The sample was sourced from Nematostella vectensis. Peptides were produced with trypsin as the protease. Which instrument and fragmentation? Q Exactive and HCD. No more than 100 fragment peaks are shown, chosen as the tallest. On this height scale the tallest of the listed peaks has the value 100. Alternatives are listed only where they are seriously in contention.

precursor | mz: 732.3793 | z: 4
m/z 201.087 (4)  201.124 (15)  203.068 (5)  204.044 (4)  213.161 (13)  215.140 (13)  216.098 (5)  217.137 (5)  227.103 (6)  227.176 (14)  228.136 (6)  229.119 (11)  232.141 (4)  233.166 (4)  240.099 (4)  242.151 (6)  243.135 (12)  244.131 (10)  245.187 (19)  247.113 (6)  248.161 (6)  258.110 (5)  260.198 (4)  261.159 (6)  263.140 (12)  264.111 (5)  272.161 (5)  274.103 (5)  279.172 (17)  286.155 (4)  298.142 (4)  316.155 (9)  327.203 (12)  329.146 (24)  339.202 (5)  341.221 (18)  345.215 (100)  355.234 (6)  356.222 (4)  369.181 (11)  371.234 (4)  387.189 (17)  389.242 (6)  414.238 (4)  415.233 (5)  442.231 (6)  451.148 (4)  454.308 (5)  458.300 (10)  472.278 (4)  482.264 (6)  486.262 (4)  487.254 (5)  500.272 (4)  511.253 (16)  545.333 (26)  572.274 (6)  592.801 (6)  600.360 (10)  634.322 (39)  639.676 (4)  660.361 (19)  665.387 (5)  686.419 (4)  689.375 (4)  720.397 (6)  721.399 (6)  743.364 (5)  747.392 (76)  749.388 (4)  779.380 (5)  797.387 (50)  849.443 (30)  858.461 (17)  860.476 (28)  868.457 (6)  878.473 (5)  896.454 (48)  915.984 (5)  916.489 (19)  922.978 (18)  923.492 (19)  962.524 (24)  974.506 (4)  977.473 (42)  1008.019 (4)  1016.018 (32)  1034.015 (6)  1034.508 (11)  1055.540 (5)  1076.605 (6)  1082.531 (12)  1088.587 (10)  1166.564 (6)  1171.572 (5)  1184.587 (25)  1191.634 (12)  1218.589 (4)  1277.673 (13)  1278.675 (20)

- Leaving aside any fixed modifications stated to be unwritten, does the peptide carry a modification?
  None.

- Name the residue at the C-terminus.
  Lysine, i.e. K.

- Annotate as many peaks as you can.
  201.124 (int(LS)), 203.068 (int(SD)), 215.140 (int(EL-CO)), 227.176 (int(LL)), 229.119 (int(DL)), 240.099 (int(EQ-H2O)), 243.135 (int(EL)), 244.131 (b5²⁺), 248.161 (y2), 258.110 (int(EQ)), 263.140 (int(YV)), 286.155 (int(VW)), 327.203 (y3-H2O), 345.215 (y3), 371.234 (int(ELK)), 458.300 (y4), 487.254 (b5), 545.333 (y5), 634.322 (b6), 660.361 (y6), 665.387 (y12²⁺), 721.399 (y13-NH3²⁺), 747.392 (y7), 779.380 (b7-H2O), 797.387 (b7), 858.461 (y15²⁺), 860.476 (y8), 868.457 (a8), 896.454 (b8), 922.978 (y16²⁺), 977.473 (b16²⁺), 1016.018 (y17²⁺), 1034.015 (b17²⁺), 1082.531 (b9), 1088.587 (y10)

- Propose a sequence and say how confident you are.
  KTEGAFYVWEEQELKDLLSDSLPTK
Probability: 99%
Lower-ranked matches: none

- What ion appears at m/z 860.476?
  The signal at m/z 860.476 is annotated y8: the last 8 residues (LSDSLPTK), charge 1+.

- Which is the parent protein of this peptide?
  Spermatogenesis-associated protein 20-like TRX domain-containing protein (NEMVEDRAFT_v1g171824, A7SLB5), residues 345 to 369.

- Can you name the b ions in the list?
  b5, b6, b7, b8, b9, b16 and b17.